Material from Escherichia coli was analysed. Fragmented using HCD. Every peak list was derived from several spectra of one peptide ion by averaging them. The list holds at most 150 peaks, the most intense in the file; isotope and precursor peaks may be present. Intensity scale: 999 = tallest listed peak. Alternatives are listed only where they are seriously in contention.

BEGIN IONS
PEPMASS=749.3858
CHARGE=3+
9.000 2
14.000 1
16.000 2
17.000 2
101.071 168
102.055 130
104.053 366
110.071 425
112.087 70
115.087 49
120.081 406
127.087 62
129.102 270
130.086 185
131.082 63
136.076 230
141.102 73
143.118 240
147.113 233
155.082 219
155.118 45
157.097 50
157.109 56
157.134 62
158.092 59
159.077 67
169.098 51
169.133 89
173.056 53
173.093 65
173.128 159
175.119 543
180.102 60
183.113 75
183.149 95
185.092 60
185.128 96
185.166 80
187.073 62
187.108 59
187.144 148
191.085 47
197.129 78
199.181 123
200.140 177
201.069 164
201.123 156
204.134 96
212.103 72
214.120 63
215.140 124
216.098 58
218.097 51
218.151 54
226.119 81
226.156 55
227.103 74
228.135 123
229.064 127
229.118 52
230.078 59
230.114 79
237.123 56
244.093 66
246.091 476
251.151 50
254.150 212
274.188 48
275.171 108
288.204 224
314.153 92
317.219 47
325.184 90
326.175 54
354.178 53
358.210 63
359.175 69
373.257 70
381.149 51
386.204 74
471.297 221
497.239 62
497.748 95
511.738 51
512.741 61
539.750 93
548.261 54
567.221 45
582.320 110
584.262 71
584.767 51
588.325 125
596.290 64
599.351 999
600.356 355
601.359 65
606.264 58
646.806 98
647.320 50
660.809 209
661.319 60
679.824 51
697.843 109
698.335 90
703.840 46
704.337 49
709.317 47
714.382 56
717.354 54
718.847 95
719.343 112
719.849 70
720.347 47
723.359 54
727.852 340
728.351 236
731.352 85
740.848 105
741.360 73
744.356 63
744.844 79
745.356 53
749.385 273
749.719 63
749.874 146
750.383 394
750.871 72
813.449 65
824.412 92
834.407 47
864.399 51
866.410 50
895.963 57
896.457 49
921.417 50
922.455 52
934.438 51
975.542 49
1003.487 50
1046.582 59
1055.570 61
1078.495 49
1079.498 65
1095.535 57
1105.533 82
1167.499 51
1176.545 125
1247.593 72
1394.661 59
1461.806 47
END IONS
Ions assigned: {"175.119": "y1", "274.188": "y2", "373.257": "y3", "599.351": "y5", "714.382": "y6", "813.449": "y7", "1055.570": "y9", "1078.495": "b12", "157.109": "y1-H2O", "158.092": "y1-NH3", "582.320": "y5-NH3", "497.239": "b6-NH3", "143.118": "a2", "749.385": "precursor+++", "101.071": "Imm-Q", "102.055": "Imm-E", "112.087": "Imm-R-NH3", "600.356": "y5 isotope", "601.359": "y5 2nd isotope", "749.719": "precursor+++ isotope", "1079.498": "b12 isotope"}
Hits:
* VAASQGVELGAGIEIVDPEVVR, carrying a potassium ion in place of a proton (+37.956 Da) at an undetermined site (confidence 0.90)